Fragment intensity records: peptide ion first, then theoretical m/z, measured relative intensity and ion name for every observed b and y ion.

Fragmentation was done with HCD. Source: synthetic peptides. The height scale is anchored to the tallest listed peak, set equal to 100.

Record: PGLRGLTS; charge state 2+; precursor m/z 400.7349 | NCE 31
703.410=100.0 <y7>
695.420=3.0 <b7>
646.388=14.0 <y6>
594.372=27.0 <b6>
533.304=5.0 <y5>
481.288=8.0 <b5>
424.267=3.0 <b4>
348.214=8.0 <b7 2+>
297.690=12.0 <b6 2+>
268.166=1.0 <b3>
241.148=3.0 <b5 2+>
207.098=14.0 <y2>
155.081=8.0 <b2>
106.050=16.0 <y1>

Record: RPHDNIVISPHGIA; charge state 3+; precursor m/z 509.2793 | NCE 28
945.526=1.0 <b8>
906.541=2.0 <y9>
832.442=16.0 <b7>
793.457=32.0 <y8>
733.374=54.0 <b6>
694.388=65.0 <y7>
662.349=5.0 <b12 2+>
636.838=4.0 <y12 2+>
633.839=2.0 <b11 2+>
620.290=40.0 <b5>
581.304=30.0 <y6>
565.309=1.0 <b10 2+>
516.783=3.0 <b9 2+>
506.247=8.0 <b4>
494.272=36.0 <y5>
473.267=5.0 <b8 2+>
416.725=30.0 <b7 2+>
397.219=20.0 <y4>
391.220=3.0 <b3>
367.191=100.0 <b6 2+>
347.698=7.0 <y7 2+>
310.649=78.0 <b5 2+>
291.156=1.0 <y6 2+>
260.160=1.0 <y3>
254.161=15.0 <b2>
253.627=9.0 <b4 2+>
196.114=2.0 <b3 2+>

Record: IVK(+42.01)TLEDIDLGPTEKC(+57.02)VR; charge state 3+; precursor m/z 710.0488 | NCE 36
1745.874=2.0 <y15>
1644.826=4.0 <y14>
1531.742=8.0 <y13>
1402.699=11.0 <y12>
1287.673=12.0 <y11>
1174.589=44.0 <y10>
1059.562=38.0 <y9>
958.493=5.0 <y16 2+>
946.477=100.0 <y8>
889.456=51.0 <y7>
873.441=9.0 <y15 2+>
841.467=3.0 <b7>
822.917=8.0 <y14 2+>
792.403=13.0 <y6>
766.375=9.0 <y13 2+>
701.853=6.0 <y12 2+>
691.356=13.0 <y5>
644.340=8.0 <y11 2+>
587.798=8.0 <y10 2+>
562.313=18.0 <y4>
530.284=15.0 <y9 2+>
484.313=5.0 <b4>
473.742=21.0 <y8 2+>
445.232=17.0 <y7 2+>
434.218=10.0 <y3>
383.265=16.0 <b3>
274.187=3.0 <y2>
213.160=12.0 <b2>
175.119=11.0 <y1>

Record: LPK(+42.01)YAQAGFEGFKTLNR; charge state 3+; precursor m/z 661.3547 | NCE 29
1239.648=13.9 <y11>
1168.611=19.4 <y10>
1111.589=5.6 <y9>
964.521=22.2 <y8>
934.986=16.7 <y16 2+>
886.460=58.3 <y15 2+>
871.467=16.7 <b8>
835.478=44.4 <y7>
814.446=5.6 <b7>
801.407=100.0 <y14 2+>
778.457=11.1 <y6>
743.409=11.1 <b6>
719.875=52.7 <y13 2+>
684.357=19.4 <y12 2+>
676.338=11.1 <b12 2+>
631.389=22.2 <y5>
620.328=27.8 <y11 2+>
615.350=8.3 <b5>
584.809=16.7 <y10 2+>
556.298=11.1 <y9 2+>
544.313=11.1 <b4>
503.294=33.3 <y4>
482.764=13.9 <y8 2+>
436.237=2.8 <b8 2+>
418.243=27.8 <y7 2+>
402.246=11.1 <y3>
381.250=47.2 <b3>
316.198=2.8 <y5 2+>
289.162=2.8 <y2>
211.144=13.9 <b2>
175.119=13.9 <y1>

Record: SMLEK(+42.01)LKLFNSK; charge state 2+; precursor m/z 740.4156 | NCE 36
1148.667=32.0 <y9>
1019.625=37.0 <y8>
849.519=39.0 <y7>
736.435=50.0 <y6>
631.379=38.0 <y10 2+>
608.340=48.0 <y5>
495.256=39.0 <y4>
461.206=10.0 <b4>
348.188=39.0 <y3>
332.164=17.0 <b3>
234.145=40.0 <y2>
219.080=100.0 <b2>
147.113=36.0 <y1>

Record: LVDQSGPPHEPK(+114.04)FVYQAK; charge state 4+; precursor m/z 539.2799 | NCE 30
1094.599=24.0 <y8>
971.476=7.0 <y16 2+>
849.934=100.0 <y14 2+>
806.418=46.0 <y13 2+>
777.907=64.0 <y12 2+>
755.409=25.0 <y6>
729.380=30.0 <y11 2+>
680.854=9.0 <y10 2+>
608.340=27.0 <y5>
603.637=8.0 <b15 3+>
600.299=11.0 <b6>
547.803=22.0 <y8 2+>
518.940=10.0 <y12 3+>
509.272=39.0 <y4>
346.208=7.0 <y3>
328.187=11.0 <b3>
218.150=20.0 <y2>
213.160=38.0 <b2>
147.113=10.0 <y1>

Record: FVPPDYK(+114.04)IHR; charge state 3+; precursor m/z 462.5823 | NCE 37
1042.543=72.0 <y7>
945.490=65.0 <y6>
830.463=70.0 <y5>
667.400=31.0 <y4>
606.314=1.0 <b9 2+>
570.301=45.0 <y8 2+>
521.775=100.0 <y7 2+>
473.249=11.0 <y6 2+>
425.262=55.0 <y3>
415.735=21.0 <y5 2+>
334.204=3.0 <y4 2+>
312.178=53.0 <y2>
247.144=18.0 <b2>
175.119=73.0 <y1>
156.593=3.0 <y2 2+>

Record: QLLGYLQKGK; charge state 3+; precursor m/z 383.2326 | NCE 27
906.541=3.0 <y8>
793.457=34.0 <y7>
736.435=13.0 <y6>
575.319=3.0 <b5>
573.372=65.0 <y5>
510.316=5.0 <y9 2+>
501.293=7.0 <b9 2+>
460.288=44.0 <y4>
453.774=64.0 <y8 2+>
397.232=100.0 <y7 2+>
368.721=22.0 <y6 2+>
332.229=25.0 <y3>
287.190=17.0 <y5 2+>
242.150=9.0 <b2>
204.134=20.0 <y2>
147.113=19.0 <y1>

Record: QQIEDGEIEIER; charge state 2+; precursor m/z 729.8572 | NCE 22
1202.590=64.3 <y10>
1155.553=2.4 <b10>
1089.506=100.0 <y9>
1042.469=2.4 <b9>
960.463=94.0 <y8>
913.426=2.4 <b8>
845.436=89.3 <y7>
800.342=3.6 <b7>
788.415=17.9 <y6>
671.299=2.4 <b6>
665.828=4.8 <y11 2+>
659.372=63.1 <y5>
614.278=7.1 <b5>
601.799=39.3 <y10 2+>
546.288=77.4 <y4>
545.257=9.5 <y9 2+>
499.251=8.3 <b4>
417.246=41.7 <y3>
370.208=25.0 <b3>
304.162=45.2 <y2>
257.124=63.1 <b2>
175.119=21.4 <y1>

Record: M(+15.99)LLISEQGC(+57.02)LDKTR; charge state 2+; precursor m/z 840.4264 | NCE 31
1419.726=18.0 <y12>
1306.642=53.0 <y11>
1193.558=100.0 <y10>
1106.526=20.0 <y9>
977.483=20.0 <y8>
849.425=30.0 <y7>
710.367=21.0 <y12 2+>
653.825=11.0 <y11 2+>
597.283=12.0 <y10 2+>
519.289=9.0 <y4>
487.295=8.0 <b4>
404.262=23.0 <y3>
374.211=88.0 <b3>
276.167=7.0 <y2>
261.127=51.0 <b2>
175.119=8.0 <y1>

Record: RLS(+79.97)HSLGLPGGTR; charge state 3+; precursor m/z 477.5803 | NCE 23
944.471=15.0 <b8>
857.484=1.0 <y9>
831.387=13.0 <b7>
770.452=5.0 <y8>
661.282=3.0 <b5>
657.368=24.0 <y7>
600.346=3.0 <y6>
521.266=1.0 <b9 2+>
487.262=100.0 <y5>
472.739=28.0 <b8 2+>
416.197=43.0 <b7 2+>
390.210=9.0 <y4>
387.687=5.0 <b6 2+>
331.145=8.0 <b5 2+>
300.677=3.0 <y6 2+>
287.629=2.0 <b4 2+>
244.135=64.0 <y5 2+>